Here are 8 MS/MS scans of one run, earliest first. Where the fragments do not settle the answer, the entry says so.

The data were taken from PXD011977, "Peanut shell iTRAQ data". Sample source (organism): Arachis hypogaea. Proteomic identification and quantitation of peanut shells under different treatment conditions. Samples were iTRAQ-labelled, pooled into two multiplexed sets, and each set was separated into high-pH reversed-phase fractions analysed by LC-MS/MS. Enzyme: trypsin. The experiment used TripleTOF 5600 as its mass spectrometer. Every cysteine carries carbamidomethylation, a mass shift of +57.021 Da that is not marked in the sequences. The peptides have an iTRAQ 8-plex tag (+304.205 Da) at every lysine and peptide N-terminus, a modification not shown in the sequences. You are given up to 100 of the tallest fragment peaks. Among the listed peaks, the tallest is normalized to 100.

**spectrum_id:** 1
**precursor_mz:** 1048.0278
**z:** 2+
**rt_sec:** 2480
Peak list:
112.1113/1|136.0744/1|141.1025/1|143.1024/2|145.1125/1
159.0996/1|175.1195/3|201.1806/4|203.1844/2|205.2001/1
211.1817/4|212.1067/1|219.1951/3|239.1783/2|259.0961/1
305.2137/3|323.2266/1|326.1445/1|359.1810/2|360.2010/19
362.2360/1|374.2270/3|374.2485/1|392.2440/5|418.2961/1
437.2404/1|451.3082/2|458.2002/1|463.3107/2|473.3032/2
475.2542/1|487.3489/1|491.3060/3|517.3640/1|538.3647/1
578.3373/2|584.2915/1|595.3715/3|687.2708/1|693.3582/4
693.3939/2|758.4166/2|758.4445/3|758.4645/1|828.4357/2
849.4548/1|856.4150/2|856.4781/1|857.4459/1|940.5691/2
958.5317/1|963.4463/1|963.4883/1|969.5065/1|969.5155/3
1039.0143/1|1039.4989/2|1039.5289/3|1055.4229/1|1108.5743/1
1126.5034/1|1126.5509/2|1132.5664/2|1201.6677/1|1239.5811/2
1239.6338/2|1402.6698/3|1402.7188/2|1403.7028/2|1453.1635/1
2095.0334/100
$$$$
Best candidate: SVSDYLYNNFLN(deam)GQR
P(correct): 98%
Peak annotations: prec = 2095.0334 | y3 = 360.2010 | b1 = 392.2440 | b4 = 693.3582 | y1 = 175.1195 | y11 = 1402.6698 | whole tag = 305.2137 | b6 = 969.5155 | b2 = 491.3060 | y10 = 1239.6338 | b2-H2O = 473.3032 | b7 = 1132.5664 | prec-NH3++ = 1039.4989 | b3 = 578.3373 | a2 = 463.3107 | Imm-Y = 136.0744 | y4-NH3 = 458.2002 | y8 = 963.4463 | prec-H2O++ = 1039.0143

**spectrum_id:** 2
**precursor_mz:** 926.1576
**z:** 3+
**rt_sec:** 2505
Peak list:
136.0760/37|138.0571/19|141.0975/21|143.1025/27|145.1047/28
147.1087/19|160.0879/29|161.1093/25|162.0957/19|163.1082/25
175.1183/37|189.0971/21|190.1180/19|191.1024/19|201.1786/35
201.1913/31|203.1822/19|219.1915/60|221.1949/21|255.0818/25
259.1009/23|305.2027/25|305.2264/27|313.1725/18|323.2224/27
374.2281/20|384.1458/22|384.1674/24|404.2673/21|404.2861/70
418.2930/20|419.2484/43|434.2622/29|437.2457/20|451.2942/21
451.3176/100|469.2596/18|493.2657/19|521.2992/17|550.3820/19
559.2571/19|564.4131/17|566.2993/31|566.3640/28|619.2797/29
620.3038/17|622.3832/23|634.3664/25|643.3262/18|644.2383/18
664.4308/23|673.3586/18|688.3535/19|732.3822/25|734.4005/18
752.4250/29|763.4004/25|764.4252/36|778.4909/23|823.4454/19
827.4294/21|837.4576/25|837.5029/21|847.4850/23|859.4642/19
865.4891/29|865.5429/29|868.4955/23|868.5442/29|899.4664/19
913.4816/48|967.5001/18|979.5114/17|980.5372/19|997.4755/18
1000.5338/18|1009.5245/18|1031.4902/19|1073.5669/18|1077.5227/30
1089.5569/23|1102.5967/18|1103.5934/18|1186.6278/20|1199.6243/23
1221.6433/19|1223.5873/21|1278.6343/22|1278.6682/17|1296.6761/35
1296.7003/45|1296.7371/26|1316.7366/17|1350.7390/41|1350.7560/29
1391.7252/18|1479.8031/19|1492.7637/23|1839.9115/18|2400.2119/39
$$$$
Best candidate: VPPAINYQEYPPGVTLIPMESR at M+1
P(correct): 40%
Lower-ranked matches: VPPAIN(deam)YQEYPPGVTLIPMESR (5%)
Either deamidation, or the instrument picked a heavier isotope.
Peak annotations (best match): b1 = 404.2861 | y12 = 1296.7003 | y1 = 175.1183 | Imm-Y = 136.0760 | y5 = 619.2797 | y6 = 732.3822 | y11 = 1199.6243 | y19++ = 1089.5569 | y7-H2O = 827.4294 | b10 = 1479.8031 | y10 isotope = 1103.5934 | y10 = 1102.5967 | y17++ = 997.4755 | b9 = 1316.7366 | y12-H2O = 1278.6682

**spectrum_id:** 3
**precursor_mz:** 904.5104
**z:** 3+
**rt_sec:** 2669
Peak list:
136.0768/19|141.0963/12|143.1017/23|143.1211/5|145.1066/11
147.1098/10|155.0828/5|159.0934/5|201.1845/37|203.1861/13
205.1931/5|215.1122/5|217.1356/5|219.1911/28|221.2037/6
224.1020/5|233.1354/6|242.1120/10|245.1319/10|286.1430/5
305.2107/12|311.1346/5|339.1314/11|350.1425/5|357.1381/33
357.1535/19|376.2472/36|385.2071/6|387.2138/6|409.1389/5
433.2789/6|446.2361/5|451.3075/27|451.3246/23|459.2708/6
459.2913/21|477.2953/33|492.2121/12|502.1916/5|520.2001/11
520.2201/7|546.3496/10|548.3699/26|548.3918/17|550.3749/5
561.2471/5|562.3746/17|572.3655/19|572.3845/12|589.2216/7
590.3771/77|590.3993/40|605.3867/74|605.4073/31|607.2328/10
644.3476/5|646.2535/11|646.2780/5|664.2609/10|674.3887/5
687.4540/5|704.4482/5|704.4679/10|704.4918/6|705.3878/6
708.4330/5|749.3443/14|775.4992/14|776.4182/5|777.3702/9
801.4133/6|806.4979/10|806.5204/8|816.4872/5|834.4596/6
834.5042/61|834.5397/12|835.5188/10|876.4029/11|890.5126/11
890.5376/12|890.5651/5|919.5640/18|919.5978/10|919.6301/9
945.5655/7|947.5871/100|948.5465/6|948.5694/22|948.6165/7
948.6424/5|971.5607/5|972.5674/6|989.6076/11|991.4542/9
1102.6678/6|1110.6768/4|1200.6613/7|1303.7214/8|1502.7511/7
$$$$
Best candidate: not identified

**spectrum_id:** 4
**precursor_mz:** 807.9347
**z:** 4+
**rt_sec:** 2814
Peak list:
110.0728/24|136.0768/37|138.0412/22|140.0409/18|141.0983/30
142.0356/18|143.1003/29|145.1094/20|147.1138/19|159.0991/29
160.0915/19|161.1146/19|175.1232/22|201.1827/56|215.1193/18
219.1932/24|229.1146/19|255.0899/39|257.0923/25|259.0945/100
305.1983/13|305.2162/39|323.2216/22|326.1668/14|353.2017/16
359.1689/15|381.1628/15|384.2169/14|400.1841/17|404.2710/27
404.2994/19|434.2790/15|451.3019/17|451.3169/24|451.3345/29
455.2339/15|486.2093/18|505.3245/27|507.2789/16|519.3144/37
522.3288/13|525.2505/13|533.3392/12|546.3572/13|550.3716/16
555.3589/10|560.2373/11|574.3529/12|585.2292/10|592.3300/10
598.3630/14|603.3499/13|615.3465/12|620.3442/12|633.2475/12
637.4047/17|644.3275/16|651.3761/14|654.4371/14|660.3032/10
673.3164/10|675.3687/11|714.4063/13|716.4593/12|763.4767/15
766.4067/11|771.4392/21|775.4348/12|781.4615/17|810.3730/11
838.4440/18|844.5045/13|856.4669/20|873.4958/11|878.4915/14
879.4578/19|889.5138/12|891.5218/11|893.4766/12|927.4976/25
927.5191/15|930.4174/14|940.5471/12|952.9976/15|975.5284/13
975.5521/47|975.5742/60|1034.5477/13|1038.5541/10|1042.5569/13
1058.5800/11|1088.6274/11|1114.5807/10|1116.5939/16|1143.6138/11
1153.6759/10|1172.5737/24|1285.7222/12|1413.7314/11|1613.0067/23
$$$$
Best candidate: TVSTYAMNLQQLDN(deam)GVVIPPSGWK at M+1
P(correct): 70%
Lower-ranked matches: TVSTYAMNLQQ(deam)LDN(deam)GVVIPPSGWK (10%)
Either deamidation, or the instrument picked a heavier isotope.
Peak annotations (best match): y6 = 975.5521 | Imm-Y = 136.0768 | b2 = 505.3245 | b8 = 1172.5737 | y1 = 451.3169 | b5 = 856.4669 | y4 = 781.4615 | y2 = 637.4047 | b6 = 927.5191 | y5 = 878.4915 | b3-H2O = 574.3529 | b10 = 1413.7314 | y7 = 1088.6274

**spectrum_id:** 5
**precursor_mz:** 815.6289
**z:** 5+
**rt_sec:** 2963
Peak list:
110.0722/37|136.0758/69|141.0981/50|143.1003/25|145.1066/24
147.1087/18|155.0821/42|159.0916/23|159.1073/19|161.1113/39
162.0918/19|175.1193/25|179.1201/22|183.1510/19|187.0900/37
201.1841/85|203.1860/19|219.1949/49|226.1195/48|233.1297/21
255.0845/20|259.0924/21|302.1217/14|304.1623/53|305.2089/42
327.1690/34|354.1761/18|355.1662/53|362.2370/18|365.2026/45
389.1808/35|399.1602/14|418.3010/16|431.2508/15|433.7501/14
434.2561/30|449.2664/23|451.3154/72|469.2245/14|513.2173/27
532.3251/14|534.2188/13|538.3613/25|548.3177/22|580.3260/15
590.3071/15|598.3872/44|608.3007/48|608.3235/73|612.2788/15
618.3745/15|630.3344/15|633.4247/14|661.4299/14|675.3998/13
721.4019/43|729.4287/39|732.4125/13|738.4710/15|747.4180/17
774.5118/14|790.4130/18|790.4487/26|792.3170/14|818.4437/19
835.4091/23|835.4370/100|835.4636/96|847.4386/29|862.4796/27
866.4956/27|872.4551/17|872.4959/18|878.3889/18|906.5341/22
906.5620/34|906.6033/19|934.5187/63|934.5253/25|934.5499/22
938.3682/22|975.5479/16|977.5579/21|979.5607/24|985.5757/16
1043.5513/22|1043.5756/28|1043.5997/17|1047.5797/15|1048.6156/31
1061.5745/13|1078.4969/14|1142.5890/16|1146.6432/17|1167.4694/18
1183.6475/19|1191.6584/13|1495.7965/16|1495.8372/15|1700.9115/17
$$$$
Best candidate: SSEINVLVPGAEPGGDWVEHSLPQQYIHMFK at M+1
P(correct): 90%
Peak annotations: b5 = 835.4370 | b3 = 608.3235 | y1 = 451.3154 | Imm-Y = 136.0758 | b6 = 934.5187 | internal PGA = 226.1195 | y2 = 598.3872 | b4 = 721.4019 | y3 = 729.4287 | Imm-H = 110.0722 | y4++ isotope = 434.2561 | y4 = 866.4956 | y5 = 979.5607 | Imm-W = 159.0916 | internal PQQ = 354.1761 | y9 = 1495.7965 | a3 = 580.3260 | b7 = 1047.5797 | b3-H2O = 590.3071 | internal PGGDWV = 612.2788 | y4++ = 433.7501

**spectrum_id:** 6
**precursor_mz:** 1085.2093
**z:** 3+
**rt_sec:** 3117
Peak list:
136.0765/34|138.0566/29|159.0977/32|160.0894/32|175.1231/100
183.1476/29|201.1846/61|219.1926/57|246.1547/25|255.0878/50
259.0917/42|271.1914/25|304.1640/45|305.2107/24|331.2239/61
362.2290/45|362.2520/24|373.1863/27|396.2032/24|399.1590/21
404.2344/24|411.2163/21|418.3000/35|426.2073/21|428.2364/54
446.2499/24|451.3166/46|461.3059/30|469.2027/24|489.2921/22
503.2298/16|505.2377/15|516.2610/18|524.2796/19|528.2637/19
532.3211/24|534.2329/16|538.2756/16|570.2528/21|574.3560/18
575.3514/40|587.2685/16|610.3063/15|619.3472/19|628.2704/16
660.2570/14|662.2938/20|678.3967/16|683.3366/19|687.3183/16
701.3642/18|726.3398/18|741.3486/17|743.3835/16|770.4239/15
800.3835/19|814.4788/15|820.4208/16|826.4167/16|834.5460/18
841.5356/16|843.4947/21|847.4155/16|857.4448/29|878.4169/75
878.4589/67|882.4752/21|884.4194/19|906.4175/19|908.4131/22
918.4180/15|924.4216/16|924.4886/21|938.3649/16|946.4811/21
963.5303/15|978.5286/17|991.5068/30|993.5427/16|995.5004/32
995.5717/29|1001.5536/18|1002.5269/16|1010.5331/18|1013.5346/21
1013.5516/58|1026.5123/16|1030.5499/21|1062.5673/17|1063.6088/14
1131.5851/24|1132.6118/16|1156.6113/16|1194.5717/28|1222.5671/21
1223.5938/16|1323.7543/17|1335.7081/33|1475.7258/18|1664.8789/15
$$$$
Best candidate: GVNMGDLACLPISSGWYDLPVEEN(deam)RR
P(correct): 50%
Lower-ranked matches: GVNMGDLACLPISSGWYDLPVEENRR at M+1 (20%)
Either deamidation, or the instrument picked a heavier isotope.
Peak annotations (best match): b6 = 878.4169 | y2 = 331.2239 | y3-H2O = 428.2364 | b1 = 362.2290 | b3 = 575.3514 | Imm-Y = 136.0765 | b7 = 991.5068 | b2 = 461.3059 | y3 = 446.2499 | whole tag = 305.2107 | b9 = 1222.5671 | y8 = 1013.5346 | b8 = 1062.5673 | y5-NH3 = 687.3183 | a7 = 963.5303

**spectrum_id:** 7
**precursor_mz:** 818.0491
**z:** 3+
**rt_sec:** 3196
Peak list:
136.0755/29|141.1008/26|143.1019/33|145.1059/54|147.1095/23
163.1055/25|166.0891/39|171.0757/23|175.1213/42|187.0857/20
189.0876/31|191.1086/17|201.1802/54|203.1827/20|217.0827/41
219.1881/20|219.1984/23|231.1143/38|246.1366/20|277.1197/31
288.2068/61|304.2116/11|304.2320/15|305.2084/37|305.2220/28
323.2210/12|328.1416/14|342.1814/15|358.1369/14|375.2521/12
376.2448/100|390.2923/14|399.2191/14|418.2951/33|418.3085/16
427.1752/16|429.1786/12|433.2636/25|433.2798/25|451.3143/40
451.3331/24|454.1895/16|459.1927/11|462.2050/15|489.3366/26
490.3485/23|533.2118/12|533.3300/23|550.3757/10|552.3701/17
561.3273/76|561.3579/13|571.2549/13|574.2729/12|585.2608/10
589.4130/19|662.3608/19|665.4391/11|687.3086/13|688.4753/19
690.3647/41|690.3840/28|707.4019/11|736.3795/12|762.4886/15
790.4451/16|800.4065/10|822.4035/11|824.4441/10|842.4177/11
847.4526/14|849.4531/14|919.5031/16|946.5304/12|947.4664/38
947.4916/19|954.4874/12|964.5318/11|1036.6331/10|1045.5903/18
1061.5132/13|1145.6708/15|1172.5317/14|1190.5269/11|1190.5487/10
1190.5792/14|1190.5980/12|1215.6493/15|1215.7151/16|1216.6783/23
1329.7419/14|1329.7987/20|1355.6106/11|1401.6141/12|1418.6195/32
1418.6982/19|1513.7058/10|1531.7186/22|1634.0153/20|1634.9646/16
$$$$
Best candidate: AGQEQENEGGNIFSGFTSEF
P(correct): 99%
Peak annotations: b1 = 376.2448 | b3 = 561.3273 | b4 = 690.3647 | y1 = 166.0891 | b6 = 947.4664 | whole tag = 305.2084 | b11 = 1418.6195 | y2-H2O = 277.1197 | b2 = 433.2636 | a3 = 533.3300 | b12 = 1531.7186 | b8-H2O = 1172.5317 | y6 = 687.3086 | b7 = 1061.5132 | b11-NH3 = 1401.6141 | b5-H2O = 800.4065 | b12-H2O = 1513.7058 | b8 = 1190.5487

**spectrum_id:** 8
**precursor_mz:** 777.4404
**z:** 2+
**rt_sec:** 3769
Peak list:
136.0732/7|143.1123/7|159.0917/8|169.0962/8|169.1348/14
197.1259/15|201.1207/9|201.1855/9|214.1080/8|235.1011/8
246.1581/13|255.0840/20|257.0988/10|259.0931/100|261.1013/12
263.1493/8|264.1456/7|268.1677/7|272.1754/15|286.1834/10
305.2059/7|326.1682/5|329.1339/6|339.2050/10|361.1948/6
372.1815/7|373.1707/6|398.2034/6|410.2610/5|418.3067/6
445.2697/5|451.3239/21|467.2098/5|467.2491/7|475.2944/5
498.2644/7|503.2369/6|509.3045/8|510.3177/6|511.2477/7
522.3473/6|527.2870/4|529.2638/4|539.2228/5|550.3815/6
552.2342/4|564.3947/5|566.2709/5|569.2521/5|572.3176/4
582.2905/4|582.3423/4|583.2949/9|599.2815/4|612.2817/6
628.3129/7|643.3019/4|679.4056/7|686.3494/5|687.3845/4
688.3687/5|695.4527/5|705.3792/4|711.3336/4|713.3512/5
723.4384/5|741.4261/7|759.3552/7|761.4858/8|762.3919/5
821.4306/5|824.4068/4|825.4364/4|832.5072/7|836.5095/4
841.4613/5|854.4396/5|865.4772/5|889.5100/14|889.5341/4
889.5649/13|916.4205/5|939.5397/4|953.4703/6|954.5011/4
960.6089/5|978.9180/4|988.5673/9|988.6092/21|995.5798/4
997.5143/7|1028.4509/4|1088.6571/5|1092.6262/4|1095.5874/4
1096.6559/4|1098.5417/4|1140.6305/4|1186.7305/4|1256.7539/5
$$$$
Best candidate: ITEIAGVVVSFD
P(correct): 60%
Peak annotations: b7 = 988.6092 | b4 = 761.4858 | b5 = 832.5072 | y4 = 467.2098 | y5 = 566.2709 | b6 = 889.5341 | b9 = 1186.7305